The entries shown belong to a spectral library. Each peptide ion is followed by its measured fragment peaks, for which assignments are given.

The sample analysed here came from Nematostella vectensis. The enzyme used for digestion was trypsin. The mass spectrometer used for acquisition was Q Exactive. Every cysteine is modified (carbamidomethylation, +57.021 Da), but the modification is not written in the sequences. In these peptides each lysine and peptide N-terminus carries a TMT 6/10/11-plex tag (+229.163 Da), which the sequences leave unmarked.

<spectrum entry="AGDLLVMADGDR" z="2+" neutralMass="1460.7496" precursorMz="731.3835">
<peak_mz>102.055 104.053 110.071 112.050 112.087 115.086 116.070 120.081 133.043 136.075 140.047 157.108 158.091 173.148 175.118 175.156 188.159 201.122 230.169 248.179 256.148 268.140 272.170 273.118 273.211 288.082 301.206 312.128 330.139 347.165 358.227 376.237 376.274 399.222 407.102 440.755 445.165 462.193 473.253 473.325 533.228 550.791 586.337 664.268 671.429 681.397 699.421 710.368 722.374 763.336 770.492 798.489 862.362 876.419 929.528 989.504 1000.565 1115.592 1161.549 1232.595 1286.595 1287.636 1303.624 1304.622</peak_mz>
<intensity>32 65 184 26 103 55 41 89 34 110 110 24 157 29 823 38 68 29 588 49 35 39 27 36 80 28 139 29 66 999 33 31 111 24 44 28 51 38 618 33 41 24 254 68 79 34 396 26 34 69 44 343 24 29 148 270 53 218 109 85 56 98 115 441</intensity>
<ion>"" "Imm-M" "" "" "Imm-R-NH3" "" "" "" "" "" "" "y1-H2O" "y1-NH3" "" "y1" "" "" "" "tag ion" "" "" "" "" "y2-NH3" "a1" "internal DGD" "b1" "" "y3-NH3" "y3" "b2" "" "" "internal GDLL" "" "" "y4-NH3" "y4" "b3" "" "y5" "" "b4" "y6" "a5" "" "b5" "" "p-H2O²⁺" "y7" "a6" "b6" "" "y8" "b7" "y9" "b8" "b9" "y11" "" "" "b11" "" ""</ion>
</spectrum>
Est. probability: 0.99

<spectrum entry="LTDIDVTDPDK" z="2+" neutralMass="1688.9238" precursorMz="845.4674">
<peak_mz>101.071 110.071 115.086 120.081 133.043 136.075 138.054 140.047 150.054 155.081 158.136 164.047 168.065 171.075 175.118 175.156 176.159 182.057 188.159 201.122 230.169 248.180 266.078 273.212 284.089 289.094 307.104 313.242 315.258 325.115 343.253 355.193 369.209 376.274 431.227 444.302 462.311 487.343 491.302 531.262 559.326 588.353 630.349 672.409 703.382 738.445 743.427 744.433 749.146 787.436 804.423 823.455 836.461 858.510 886.504 903.492 987.557 1018.519 1084.566 1102.578 1131.604 1314.661 1347.680 1532.800</peak_mz>
<intensity>20 102 23 49 21 66 23 268 34 21 27 35 51 25 73 20 100 31 64 20 724 44 35 24 27 28 62 23 98 55 171 25 45 633 51 46 20 24 21 21 422 999 39 83 56 26 19 69 30 348 60 27 69 23 108 73 53 71 48 519 92 66 43 138</intensity>
<ion>"" "" "" "" "" "" "" "" "" "" "" "" "" "" "" "" "" "" "" "internal VT" "tag ion" "" "" "" "" "" "" "" "a1" "" "b1" "" "" "y1" "" "b2" "" "" "y2" "" "b3" "y3" "" "b4" "y4" "" "" "" "" "b5" "y5" "" "p-H2O²⁺" "a6" "b6" "y6" "b7" "y7" "b8-H2O" "b8" "y8" "b10" "y10" ""</ion>
</spectrum>
Est. probability: 0.99